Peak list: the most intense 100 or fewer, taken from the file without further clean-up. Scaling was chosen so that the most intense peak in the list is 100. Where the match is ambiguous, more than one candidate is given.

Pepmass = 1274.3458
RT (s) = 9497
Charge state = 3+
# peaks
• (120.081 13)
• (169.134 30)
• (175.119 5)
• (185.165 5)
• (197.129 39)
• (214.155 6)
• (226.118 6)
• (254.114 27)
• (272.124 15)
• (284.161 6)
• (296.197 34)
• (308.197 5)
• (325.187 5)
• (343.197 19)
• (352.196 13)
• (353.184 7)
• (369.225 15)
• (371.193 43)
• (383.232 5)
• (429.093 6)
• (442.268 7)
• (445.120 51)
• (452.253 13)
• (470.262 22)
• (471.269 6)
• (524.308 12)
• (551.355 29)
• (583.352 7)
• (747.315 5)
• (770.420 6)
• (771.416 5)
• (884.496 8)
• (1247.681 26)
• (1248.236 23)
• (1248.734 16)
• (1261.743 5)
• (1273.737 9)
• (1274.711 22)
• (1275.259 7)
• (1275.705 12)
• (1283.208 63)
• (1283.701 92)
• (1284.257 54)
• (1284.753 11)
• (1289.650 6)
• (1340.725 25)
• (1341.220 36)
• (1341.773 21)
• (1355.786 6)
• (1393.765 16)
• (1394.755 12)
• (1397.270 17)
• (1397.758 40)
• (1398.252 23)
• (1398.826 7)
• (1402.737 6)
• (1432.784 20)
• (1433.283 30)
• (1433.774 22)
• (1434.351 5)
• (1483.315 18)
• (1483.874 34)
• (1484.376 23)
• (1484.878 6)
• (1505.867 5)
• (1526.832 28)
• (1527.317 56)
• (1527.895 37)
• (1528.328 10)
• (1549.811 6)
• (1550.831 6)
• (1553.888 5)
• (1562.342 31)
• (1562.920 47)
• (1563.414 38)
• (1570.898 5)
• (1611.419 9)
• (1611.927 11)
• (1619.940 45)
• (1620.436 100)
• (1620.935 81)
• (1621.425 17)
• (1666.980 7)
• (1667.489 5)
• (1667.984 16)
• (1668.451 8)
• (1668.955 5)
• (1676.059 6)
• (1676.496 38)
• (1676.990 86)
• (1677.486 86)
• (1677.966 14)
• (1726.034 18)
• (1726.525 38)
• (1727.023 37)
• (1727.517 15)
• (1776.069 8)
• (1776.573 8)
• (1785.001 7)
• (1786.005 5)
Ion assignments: y1 +R 175.119, y3 +PP 369.225, y12 1393.765, y22++ 1247.681, y23++ +A 1283.208, y24++ +D 1340.725, y25++ +I 1397.270, y26++ +A 1432.784, y27++ +T 1483.315, y28++ +S 1526.832, y29++ +A 1562.342, b3 +SSP 272.124, b4 +V 371.193, b5 +V 470.262, b6 +I 583.352, y3-NH3 352.196, b3-H2O 254.114, b4-H2O 353.184, b5-H2O 452.253, a4 343.197, a5 442.268, SPV internal 284.161, PVV internal 296.197, SPVV internal 383.232, SNLR internal 471.269, PVVID internal 524.308, Imm-F 120.081, y23++ isotope 1283.701, y24++ isotope 1341.220, y12 isotope 1394.755, y25++ isotope 1397.758, y25++ 2nd isotope 1398.252, y26++ isotope 1433.283, y26++ 2nd isotope 1433.774, y28++ isotope 1527.317
Putative IDs:
1. SSPVVIDASTAIDAPSNLRFLATTPNSLLVSWQPPR (0.99)
Mods: none | Theoretical neutral mass: 3820.0159 Da | Error: -0.1 ppm | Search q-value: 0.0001 | Protein: Fibronectin (FN1, P02751) | Protein positions: 1983-2018 | Precursor neutral mass: 3820.016 Da

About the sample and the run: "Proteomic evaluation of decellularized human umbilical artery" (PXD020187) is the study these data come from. The sample derives from Homo sapiens. For digestion, trypsin was used. Acquisition: HCD on LTQ.